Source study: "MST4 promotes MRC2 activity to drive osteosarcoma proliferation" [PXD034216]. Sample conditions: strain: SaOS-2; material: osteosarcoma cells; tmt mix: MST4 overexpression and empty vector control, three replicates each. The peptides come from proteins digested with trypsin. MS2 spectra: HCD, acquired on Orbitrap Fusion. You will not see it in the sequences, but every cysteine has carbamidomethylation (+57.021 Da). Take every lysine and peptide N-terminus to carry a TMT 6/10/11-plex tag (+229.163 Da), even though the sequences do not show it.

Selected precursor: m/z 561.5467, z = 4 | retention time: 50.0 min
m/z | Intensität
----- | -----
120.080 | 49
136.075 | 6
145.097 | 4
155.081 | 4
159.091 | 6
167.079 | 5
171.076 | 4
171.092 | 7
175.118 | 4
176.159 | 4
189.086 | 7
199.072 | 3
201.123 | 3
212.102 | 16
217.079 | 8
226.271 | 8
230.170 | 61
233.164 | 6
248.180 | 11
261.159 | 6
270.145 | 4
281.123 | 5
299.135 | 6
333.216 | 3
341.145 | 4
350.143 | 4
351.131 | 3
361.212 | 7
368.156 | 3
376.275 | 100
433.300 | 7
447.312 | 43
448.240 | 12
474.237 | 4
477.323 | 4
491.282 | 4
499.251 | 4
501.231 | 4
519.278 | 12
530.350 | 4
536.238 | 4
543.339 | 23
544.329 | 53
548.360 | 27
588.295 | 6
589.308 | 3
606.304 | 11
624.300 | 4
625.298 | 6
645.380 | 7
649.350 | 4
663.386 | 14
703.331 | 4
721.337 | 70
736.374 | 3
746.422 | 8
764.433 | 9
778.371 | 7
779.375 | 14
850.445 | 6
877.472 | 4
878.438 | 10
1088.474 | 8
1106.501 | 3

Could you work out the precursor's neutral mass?
Taking the proton mass 1.00728 off the m/z and then multiplying by 4 gives 2242.158 Da.

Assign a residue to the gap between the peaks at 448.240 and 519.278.
The observed gap, 71.038, agrees with the residue mass of alanine (A), 71.037.

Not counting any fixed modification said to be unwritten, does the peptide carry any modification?
None.

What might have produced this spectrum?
{"MSASDPNSSIFLTDTAK": "99%"}

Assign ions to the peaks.
y1 376.275, b5 721.337, whole tag 230.170, imm. F 120.080, y2 447.312, y3 548.360, PN internal 212.102, y4 663.386, b3 519.278, b2 448.240, y5 764.433, y5-H2O 746.422, TD internal 217.079, TD-CO internal 189.086, b1 361.212, y4-H2O 645.380, b4-H2O 588.295, IF-CO internal 233.164, IF internal 261.159, PNS internal 299.135, PNS-H2O internal 281.123, a3 491.282, y3-H2O 530.350, b5-H2O 703.331, PNSSI internal 499.251, SI internal 201.123, a1 333.216, b9 1106.501, TD-H2O internal 199.072

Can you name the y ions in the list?
y1, y2, y3, y4 and y5.